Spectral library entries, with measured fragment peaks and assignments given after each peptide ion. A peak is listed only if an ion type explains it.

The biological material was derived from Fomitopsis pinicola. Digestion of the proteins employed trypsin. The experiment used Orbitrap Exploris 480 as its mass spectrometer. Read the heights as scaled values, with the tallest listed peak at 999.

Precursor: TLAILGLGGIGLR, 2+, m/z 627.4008
1) 175.119: 425 (y1)
2) 187.144: 610 (a2)
3) 215.139: 592 (b2)
4) 228.134: 136 (internal-GLG)
5) 286.176: 880 (b3)
6) 399.261: 121 (b4)
7) 572.353: 361 (y6)
8) 685.443: 124 (y7)
9) 742.456: 999 (y8)
10) 855.540: 821 (y9)
11) 968.630: 195 (y10)
12) 1039.664: 386 (y11)
Confidence: very high

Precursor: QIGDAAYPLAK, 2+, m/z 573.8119
1) 129.102: 797 (y1-H2O)
2) 136.076: 301 (imm(Y))
3) 147.113: 227 (y1)
4) 200.139: 202 (y2-H2O)
5) 214.155: 999 (a2)
6) 218.150: 409 (y2)
7) 225.123: 269 (b2-NH3)
8) 242.150: 261 (b2)
9) 428.287: 849 (y4)
10) 538.257: 253 (b6-H2O)
11) 564.805: 187 (prec-H2O²⁺)
12) 591.354: 244 (y5)
13) 701.331: 349 (b7-H2O)
14) 905.468: 381 (y9)
Confidence: very high

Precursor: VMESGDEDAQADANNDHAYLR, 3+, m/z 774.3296
1) 175.119: 277 (y1)
2) 203.121: 999 (a2)
3) 231.116: 344 (b2)
4) 245.079: 128 (internal-DE)
5) 261.091: 150 (internal-ME)
6) 288.200: 119 (y2)
7) 522.309: 144 (y4)
8) 537.257: 144 (y9²⁺)
9) 630.291: 169 (y11²⁺)
10) 659.362: 202 (y5)
11) 729.836: 175 (y13²⁺)
12) 1073.505: 310 (y9)
13) 1188.539: 347 (y10)
14) 1259.583: 307 (y11)
15) 1387.633: 152 (y12)
Confidence: very high